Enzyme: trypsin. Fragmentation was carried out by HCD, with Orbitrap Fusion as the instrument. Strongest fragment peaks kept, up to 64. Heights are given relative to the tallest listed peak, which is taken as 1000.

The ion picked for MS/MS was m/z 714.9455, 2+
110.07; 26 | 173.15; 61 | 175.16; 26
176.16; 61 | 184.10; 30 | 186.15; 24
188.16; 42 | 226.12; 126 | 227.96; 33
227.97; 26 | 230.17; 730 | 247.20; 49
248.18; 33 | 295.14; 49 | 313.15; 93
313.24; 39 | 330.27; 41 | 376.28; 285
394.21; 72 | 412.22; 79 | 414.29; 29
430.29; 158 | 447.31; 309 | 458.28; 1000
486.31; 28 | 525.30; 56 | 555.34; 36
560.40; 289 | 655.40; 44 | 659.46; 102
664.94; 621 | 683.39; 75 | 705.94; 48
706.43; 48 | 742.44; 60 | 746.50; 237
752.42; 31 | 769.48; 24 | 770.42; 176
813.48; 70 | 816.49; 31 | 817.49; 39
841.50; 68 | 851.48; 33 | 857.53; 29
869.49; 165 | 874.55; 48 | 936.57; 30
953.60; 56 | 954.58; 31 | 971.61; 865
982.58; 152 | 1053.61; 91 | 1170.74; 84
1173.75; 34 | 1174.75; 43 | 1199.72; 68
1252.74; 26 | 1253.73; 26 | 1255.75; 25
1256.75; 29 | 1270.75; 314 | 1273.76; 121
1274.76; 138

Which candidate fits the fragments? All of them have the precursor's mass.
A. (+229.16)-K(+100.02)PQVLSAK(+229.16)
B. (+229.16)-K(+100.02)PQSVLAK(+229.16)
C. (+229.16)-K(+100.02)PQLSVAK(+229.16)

Answer: B

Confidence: high, 90%
Assignments:
- 226.12: internal PQ
- 230.17: cleaved tag
- 295.14: internal PQS-H2O
- 313.15: internal PQS
- 376.28: y1
- 412.22: internal PQSV
- 430.29: a1
- 447.31: y2
- 458.28: b1
- 486.31: y7^2
- 525.30: internal PQSVL
- 555.34: b2
- 560.40: y3
- 655.40: a3
- 659.46: y4
- 683.39: b3
- 705.94: p-H2O^2
- 706.43: p-NH3^2
- 746.50: y5
- 752.42: b4-H2O
- 770.42: b4
- 841.50: a5
- 851.48: b5-H2O
- 857.53: y6-NH3
- 869.49: b5
- 874.55: y6
- 953.60: y7-H2O
- 954.58: y7-NH3
- 971.61: y7
- 982.58: b6
- 1053.61: b7